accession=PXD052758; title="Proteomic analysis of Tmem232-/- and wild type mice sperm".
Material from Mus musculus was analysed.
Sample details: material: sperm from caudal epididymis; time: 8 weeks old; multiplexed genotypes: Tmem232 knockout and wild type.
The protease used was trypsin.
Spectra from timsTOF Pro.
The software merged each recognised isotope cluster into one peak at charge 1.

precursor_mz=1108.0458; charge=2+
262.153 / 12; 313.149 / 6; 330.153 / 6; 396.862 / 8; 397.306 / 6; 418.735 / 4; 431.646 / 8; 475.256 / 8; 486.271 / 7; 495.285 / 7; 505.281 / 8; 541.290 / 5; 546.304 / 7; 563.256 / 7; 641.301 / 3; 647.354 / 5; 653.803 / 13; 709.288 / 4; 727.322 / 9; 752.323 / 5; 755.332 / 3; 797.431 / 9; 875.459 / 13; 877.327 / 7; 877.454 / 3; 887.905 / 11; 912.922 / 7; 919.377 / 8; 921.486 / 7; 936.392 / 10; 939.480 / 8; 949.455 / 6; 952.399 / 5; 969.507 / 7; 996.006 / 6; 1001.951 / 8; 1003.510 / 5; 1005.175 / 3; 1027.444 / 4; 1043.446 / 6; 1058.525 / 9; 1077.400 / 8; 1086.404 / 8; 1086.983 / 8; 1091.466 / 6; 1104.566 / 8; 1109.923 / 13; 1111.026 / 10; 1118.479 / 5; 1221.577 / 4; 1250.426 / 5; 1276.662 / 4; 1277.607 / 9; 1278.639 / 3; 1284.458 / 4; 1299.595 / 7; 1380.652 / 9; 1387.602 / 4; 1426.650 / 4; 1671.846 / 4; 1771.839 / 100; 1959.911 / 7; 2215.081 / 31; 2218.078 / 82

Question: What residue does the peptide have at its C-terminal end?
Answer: Arginine, R.

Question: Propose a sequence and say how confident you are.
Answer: VISGSPPDSVGDTGAEVTANVSR
Estimated confidence: 99%
Close rivals: none close

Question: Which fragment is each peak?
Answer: 262.15 [y2], 475.26 [y4], 541.29 [b6], 546.30 [y5], 647.35 [y6], 875.46 [y8], 921.49 [b10-18], 939.48 [b10], 949.46 [y20-18^2+], 1001.95 [y21^2+], 1003.51 [y10], 1058.53 [y22^2+], 1104.57 [y11], 1771.84 [y18], 2215.08 [precursor]

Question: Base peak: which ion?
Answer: Peak at m/z 1771.839, assigned y18: the last 18 residues (PPDSVGDTGAEVTANVSR), charge 1+.